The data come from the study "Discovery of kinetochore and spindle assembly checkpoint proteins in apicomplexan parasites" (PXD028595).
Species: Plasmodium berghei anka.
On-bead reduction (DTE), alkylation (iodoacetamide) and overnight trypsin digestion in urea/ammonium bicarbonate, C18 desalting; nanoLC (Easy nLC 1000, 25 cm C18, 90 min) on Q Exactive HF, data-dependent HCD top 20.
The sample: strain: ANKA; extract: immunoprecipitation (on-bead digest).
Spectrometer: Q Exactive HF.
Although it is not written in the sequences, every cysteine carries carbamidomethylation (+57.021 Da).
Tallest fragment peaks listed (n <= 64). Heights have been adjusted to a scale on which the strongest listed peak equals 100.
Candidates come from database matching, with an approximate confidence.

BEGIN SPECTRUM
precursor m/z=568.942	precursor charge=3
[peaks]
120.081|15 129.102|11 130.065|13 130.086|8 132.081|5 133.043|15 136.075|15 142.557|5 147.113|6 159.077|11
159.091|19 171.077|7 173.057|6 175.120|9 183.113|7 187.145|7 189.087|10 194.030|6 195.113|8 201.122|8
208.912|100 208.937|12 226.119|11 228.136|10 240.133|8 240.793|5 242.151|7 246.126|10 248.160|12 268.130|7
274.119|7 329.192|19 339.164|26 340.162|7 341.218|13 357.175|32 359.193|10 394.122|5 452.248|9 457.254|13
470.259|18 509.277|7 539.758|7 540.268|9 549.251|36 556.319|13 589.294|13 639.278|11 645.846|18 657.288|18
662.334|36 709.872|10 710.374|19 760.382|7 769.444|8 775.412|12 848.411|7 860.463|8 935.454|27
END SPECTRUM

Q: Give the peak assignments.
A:
m/z 147.113: y1+ +K
m/z 248.160: y2+ +T
m/z 549.251: y5+ +GDE
m/z 662.334: y6+ +I
m/z 775.412: y7+ +I
m/z 935.454: y8+ +C
m/z 657.288: b6+
m/z 129.102: y1-H2O+
m/z 130.086: y1-NH3+
m/z 359.193: y3-H2O+
m/z 639.278: b6-H2O+
m/z 189.087: a2+
m/z 340.162: internal PQN
m/z 133.043: imm C(cam)

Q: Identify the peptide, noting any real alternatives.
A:
1. TDPQNTICIIGDETK 99%